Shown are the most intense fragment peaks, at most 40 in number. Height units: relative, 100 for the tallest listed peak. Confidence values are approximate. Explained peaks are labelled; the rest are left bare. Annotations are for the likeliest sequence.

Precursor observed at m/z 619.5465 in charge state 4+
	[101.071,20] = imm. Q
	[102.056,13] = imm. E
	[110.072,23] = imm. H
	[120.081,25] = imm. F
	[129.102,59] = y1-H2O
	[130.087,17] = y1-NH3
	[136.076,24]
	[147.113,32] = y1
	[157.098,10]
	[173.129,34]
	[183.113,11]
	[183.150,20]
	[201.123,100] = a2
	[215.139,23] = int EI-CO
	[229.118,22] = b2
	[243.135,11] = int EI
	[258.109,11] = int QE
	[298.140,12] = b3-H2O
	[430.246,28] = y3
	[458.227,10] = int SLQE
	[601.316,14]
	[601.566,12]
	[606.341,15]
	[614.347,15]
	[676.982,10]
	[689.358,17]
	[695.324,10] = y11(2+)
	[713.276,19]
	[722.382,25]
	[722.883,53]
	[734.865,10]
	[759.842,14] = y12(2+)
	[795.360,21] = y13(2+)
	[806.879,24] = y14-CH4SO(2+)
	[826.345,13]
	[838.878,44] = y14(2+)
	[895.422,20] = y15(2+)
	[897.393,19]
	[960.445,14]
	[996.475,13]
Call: DLSLQEISAEDM[+15.9949]AFREGHPWK - fairly high, 90%
PTMs: oxidation on M12; Formula: C108H163N29O36S; Mass error: +1.3 ppm; Matched intensity: 61%; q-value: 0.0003; Source protein: Ermin (Ermn, Q5EBJ4); Measured neutral mass: 2474.157 Da

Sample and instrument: Species: Mus musculus. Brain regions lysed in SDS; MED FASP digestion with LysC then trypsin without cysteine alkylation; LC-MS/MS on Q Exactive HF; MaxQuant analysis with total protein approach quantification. Sample conditions: strain: C57BL/10J; extract: SDS lysate, MED FASP LysC and trypsin digest. Digestion enzyme: trypsin. Acquired on Q Exactive HF with HCD.